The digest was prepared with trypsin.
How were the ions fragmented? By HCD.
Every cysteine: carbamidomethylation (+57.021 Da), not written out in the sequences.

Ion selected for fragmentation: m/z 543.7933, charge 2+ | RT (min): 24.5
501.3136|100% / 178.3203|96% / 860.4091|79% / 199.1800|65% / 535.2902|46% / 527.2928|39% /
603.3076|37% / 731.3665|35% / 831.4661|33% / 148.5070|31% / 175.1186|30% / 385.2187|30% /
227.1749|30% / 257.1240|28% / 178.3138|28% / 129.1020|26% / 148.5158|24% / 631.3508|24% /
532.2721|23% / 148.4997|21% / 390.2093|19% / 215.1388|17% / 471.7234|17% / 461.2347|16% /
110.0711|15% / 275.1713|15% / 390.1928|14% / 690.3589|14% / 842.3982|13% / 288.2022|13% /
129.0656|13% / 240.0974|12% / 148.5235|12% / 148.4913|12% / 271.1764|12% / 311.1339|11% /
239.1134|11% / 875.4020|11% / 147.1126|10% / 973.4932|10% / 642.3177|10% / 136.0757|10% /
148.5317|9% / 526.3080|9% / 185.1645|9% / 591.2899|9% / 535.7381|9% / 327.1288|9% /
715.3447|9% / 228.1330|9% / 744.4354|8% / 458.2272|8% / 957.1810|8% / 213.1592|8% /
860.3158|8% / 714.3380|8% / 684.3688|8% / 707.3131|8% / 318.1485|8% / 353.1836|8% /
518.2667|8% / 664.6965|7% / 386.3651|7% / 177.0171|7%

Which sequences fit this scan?
LLEQAAADGAK
Confidence in the match: near certain

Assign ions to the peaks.
129.1020 -> y1-18 | 147.1126 -> y1 | 199.1800 -> a2 | 227.1749 -> b2 | 275.1713 -> y3 | 461.2347 -> y5 | 532.2721 -> y6 | 603.3076 -> y7 | 714.3380 -> y8-17 | 731.3665 -> y8 | 842.3982 -> y9-18 | 860.4091 -> y9 | 973.4932 -> y10
Apparently also in the isolation window: QQSLLQGTGR, charge 2, m/z 544.30; its peaks: 175.1186 -> y1 | 257.1240 -> b2 | 390.2093 -> y4 | 518.2667 -> y5 | 631.3508 -> y6 | 744.4354 -> y7 | 831.4661 -> y8